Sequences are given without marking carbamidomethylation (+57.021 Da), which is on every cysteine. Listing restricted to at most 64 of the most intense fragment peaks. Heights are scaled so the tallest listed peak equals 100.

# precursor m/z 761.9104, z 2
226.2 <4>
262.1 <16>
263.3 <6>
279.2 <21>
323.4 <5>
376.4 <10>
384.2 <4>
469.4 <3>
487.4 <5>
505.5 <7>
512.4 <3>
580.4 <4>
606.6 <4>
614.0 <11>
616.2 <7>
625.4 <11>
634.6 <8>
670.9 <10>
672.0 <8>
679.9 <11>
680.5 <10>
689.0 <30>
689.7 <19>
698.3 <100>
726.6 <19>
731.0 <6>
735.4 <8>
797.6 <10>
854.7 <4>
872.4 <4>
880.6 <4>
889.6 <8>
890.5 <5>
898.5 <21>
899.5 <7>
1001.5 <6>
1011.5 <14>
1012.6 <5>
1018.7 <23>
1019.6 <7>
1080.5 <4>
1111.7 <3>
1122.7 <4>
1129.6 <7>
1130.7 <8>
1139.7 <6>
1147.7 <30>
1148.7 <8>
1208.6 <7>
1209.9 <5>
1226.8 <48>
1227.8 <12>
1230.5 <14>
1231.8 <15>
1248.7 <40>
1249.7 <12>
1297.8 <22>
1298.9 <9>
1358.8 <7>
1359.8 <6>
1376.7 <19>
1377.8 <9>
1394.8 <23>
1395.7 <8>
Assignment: KPASQLTYEETKK
P(correct): 0.99
Runners-up: nothing close
Chemical formula: C67H111N17O23 | Theoretical neutral mass: 1521.8039 Da | Precursor mass error: +1.6 ppm | Source protein: Ribonuclease P protein component (rnpA, P25814) | Protein's organism: Bacillus subtilis
Fragment assignments: 376.4 y3, 505.5 y4, 634.6 y5, 797.6 y6, 898.5 y7, 1011.5 y8, 1139.7 y9, 1226.8 y10, 614.0 y10(2+), 1297.8 y11, 1394.8 y12, 698.3 y12(2+), 226.2 b2, 384.2 b4, 512.4 b5, 625.4 b6, 726.6 b7, 889.6 b8, 1018.7 b9, 1147.7 b10, 1248.7 b11, 1376.7 b12, 487.4 y4-H2O, 880.6 y7-H2O, 1122.7 y9-NH3, 1208.6 y10-H2O, 279.2 b3-H2O, 1001.5 b9-NH3, 1129.6 b10-H2O, 1130.7 b10-NH3, 1231.8 b11-NH3, 1358.8 b12-H2O, 689.0 b12(2+) or y12-H2O(2+), 890.5 b8+i, 899.5 y7+i, 1012.6 y8+i, 1019.6 b9+i, 1148.7 b10+i, 1227.8 y10+i, 1249.7 b11+i, 1298.9 y11+i, 1395.7 y12+i

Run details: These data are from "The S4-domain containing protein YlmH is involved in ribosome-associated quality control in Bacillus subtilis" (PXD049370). The origin of the sample is Bacillus subtilis subsp. subtilis str. 168. Conditions of this sample: strain: 168; material: cells; medium: LB; extract: anti-FLAG affinity pull-down, in-gel tryptic digest. Proteins were digested with trypsin. MS used: Q Exactive Plus. Fragment tolerance: 0.5 m/z.